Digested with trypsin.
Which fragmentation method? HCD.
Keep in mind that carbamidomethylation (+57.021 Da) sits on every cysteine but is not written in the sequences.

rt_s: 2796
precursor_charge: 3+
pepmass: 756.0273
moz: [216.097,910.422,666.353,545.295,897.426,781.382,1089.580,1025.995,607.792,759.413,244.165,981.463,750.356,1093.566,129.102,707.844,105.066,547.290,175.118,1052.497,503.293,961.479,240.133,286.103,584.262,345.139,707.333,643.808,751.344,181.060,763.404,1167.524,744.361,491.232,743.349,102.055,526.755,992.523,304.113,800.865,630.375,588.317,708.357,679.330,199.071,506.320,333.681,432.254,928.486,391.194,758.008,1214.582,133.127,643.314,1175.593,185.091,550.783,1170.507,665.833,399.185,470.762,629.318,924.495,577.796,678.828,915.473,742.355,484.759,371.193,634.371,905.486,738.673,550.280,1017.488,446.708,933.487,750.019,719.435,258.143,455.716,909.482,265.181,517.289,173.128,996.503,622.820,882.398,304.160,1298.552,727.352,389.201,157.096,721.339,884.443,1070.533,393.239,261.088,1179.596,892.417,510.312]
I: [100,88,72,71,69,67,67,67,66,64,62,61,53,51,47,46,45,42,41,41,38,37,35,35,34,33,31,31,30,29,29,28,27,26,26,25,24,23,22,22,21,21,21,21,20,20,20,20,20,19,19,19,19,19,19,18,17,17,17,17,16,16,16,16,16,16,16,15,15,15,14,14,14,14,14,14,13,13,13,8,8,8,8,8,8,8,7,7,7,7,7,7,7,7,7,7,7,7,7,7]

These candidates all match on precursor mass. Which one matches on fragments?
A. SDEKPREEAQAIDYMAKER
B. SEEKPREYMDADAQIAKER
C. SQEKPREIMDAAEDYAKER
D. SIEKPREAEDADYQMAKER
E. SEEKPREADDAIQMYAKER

(C)
The b and y ion matches total 5 for A, 5 for B, 31 for C, 5 for D and 8 for E.

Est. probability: 99%
Fragment assignments: b_2 216.097, y_7 910.422, y_5 666.353, y_15^2+ 897.426, y_6 781.382, y_17^2+ 1025.995, b_10^2+ 607.792, y_8 981.463, precursor-NH3^3+ 750.356, y_1 175.118, y_9 1052.497, y_4 503.293, y_16^2+ 961.479, int(EK-H2O) 240.133, y_10^2+ 584.262, b_3 345.139, y_10 1167.524, y_8^2+ 491.232, b_13^2+ 743.349, imm(E) 102.055, y_9^2+ 526.755, b_14^2+ 800.865, b_12^2+ isotope 679.330, b_2-NH3 199.071, y_5^2+ 333.681, y_3 432.254, y_6^2+ 391.194, b_10 1214.582, b_11^2+ 643.314, b_9^2+ isotope 550.783, b_12^2+ 678.828, int(PREIMD) 742.355, b_8^2+ 484.759, b_9^2+ 550.280, y_17-NH3^2+ 1017.488, y_7-H2O^2+ 446.708, precursor-H2O^3+ 750.019, int(EK) 258.143, y_7^2+ 455.716, b_15^2+ 882.398, y_2 304.160, y_11 1298.552, y_7-H2O 892.417